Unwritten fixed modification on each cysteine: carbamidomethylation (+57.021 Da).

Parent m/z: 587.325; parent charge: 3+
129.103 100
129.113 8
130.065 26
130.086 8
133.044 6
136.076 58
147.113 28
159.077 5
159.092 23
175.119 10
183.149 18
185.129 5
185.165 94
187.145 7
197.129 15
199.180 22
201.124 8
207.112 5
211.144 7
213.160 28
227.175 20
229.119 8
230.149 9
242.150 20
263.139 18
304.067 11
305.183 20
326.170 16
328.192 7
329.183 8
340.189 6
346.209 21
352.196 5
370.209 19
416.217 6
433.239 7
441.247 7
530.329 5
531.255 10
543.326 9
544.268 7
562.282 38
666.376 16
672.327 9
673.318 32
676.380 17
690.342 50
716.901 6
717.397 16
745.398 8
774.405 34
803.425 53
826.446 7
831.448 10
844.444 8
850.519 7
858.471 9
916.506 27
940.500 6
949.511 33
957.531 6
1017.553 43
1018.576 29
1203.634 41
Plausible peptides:
1. VLDTKWTLLQEQGTK (0.99)
Chemical formula: C79H130N20O25
Intensity explained: 66%
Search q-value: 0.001
Measured neutral mass: 1758.953 Da
Residues whose order the peaks leave open: V1-L2, G13-T14
Identified fragments: 147.11 is y1 +K | 305.18 is y3 +GT | 433.24 is y4 +Q | 562.28 is y5 +E | 690.34 is y6 +Q | 803.43 is y7 +L | 916.51 is y8 +L | 1017.55 is y9 +T | 1203.63 is y10 +W | 666.38 is y11^2+ +K | 716.90 is y12^2+ +T | 774.41 is y13^2+ +D | 213.16 is b2 +VL | 328.19 is b3 +D | 844.44 is b7 | 957.53 is b8 +L | 129.10 is y1-H2O | 130.09 is y1-NH3 | 230.15 is y2-H2O | 416.22 is y4-NH3 | 544.27 is y5-H2O | 672.33 is y6-H2O | 673.32 is y6-NH3 | 826.45 is b7-H2O | 940.50 is b8-NH3 | 185.17 is a2 | 159.08 is int(GT) | 199.18 is int(LL-CO) | 201.12 is int(LD-CO) | 227.18 is int(LL) | 229.12 is int(LD) | 242.15 is int(LQ) | 531.26 is int(DTKW) | 159.09 is imm. W

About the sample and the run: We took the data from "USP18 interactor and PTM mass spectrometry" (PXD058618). Sample from Homo sapiens. The study asks which features make USP18 specific for deconjugating ISG15, by comparison with its inactive paralog USP41. For mass spectrometry, USP18 was expressed in HEK293T cells, pulled down by FLAG immunoprecipitation (with FLAG-tagged ISG15), and the USP18 gel band was analysed for interactors and post-translational modifications against a control pulldown. Experimental condition: strain: HEK293T; material: cells (immunoprecipitate gel band); extract: anti-FLAG immunoprecipitation. Protease: trypsin. Instrument: Q Exactive HF; fragmentation: HCD.